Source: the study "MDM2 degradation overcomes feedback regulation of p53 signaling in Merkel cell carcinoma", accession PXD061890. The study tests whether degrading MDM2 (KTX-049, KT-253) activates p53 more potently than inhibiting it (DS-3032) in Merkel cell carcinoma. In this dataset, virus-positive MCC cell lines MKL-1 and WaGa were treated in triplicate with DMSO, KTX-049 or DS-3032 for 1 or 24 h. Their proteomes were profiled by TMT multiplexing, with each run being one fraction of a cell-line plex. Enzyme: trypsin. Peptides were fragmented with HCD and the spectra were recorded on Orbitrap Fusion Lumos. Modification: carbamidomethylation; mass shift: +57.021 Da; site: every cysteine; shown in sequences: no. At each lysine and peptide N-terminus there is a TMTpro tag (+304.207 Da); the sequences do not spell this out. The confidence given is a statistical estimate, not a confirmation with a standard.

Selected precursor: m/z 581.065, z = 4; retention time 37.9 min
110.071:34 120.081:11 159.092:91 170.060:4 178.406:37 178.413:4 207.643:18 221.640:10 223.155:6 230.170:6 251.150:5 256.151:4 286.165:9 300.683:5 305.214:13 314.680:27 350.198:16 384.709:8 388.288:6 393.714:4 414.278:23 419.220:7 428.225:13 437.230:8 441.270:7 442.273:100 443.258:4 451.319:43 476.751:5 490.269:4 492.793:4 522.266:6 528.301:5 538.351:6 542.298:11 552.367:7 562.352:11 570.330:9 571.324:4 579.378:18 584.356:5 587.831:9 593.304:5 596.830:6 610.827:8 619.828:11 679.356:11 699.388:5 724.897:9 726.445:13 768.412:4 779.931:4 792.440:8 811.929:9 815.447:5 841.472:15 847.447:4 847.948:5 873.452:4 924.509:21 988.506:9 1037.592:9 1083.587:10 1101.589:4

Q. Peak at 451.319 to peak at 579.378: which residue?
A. The peaks are 128.059 apart, matching glutamine (Q) with residue mass 128.059.

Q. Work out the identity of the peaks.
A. 110.07 imm H, 120.08 imm F, 159.09 imm W, 221.64 b1^2+, 223.16 int LH-CO, 251.15 int LH, 305.21 intact tag, 314.68 b2^2+, 350.20 b3^2+, 384.71 b4-H2O^2+, 393.71 b4^2+, 414.28 a1, 428.23 b5-H2O^2+, 437.23 b5^2+, 442.27 b1, 451.32 y1, 476.75 b6-H2O^2+, 542.30 b7^2+, 562.35 y2-NH3, 579.38 y2, 587.83 y7-CH4SO^2+, 610.83 b8^2+, 619.83 y7^2+, 699.39 b3, 724.90 y9^2+, 726.45 y3, 768.41 y10^2+, 779.93 y11-CH4SO^2+, 811.93 y11^2+, 815.45 y12-CH4SO^2+, 841.47 y4, 847.45 y12^2+, 847.95 y12^2+ M+1, 873.45 b5, 924.51 y5-CH4SO, 988.51 y5, 1037.59 y6-CH4SO, 1083.59 b7, 1101.59 y6

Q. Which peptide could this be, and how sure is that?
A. HWASSPLHIM(ox)DFQK
Conf.: 99%

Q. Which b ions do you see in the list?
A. b1, b2, b3, b4, b5, b7 and b8.

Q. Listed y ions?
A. y1, y2, y3, y4, y5, y6, y7, y9, y10, y11 and y12.

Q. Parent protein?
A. Guanine nucleotide exchange protein SMCR8 (SMCR8, Q8TEV9), residues 766 to 779.

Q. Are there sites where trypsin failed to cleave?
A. None present.